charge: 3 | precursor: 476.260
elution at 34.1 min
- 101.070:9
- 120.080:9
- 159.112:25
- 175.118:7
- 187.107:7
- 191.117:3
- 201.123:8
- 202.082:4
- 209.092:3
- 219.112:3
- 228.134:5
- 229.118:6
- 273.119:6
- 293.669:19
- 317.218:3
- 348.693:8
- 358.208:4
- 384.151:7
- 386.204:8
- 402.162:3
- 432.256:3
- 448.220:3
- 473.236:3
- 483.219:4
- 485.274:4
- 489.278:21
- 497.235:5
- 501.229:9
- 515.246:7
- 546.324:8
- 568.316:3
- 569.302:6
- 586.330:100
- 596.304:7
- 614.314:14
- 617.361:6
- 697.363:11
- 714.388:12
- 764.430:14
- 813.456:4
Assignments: no assignments
Proposed peptides: not identified
Measured neutral mass: 1425.758 Da

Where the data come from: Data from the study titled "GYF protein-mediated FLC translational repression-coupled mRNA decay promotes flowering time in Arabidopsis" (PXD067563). Organism(s): Arabidopsis thaliana. Recorded for this sample: material: seedlings; time: 1 week old; genotype: wild type; treatment: GFP-Trap pull-down; extract: GFP-Trap immunoprecipitate, on-bead digest. Proteins were cut into peptides with trypsin. Acquired on Orbitrap Eclipse with HCD.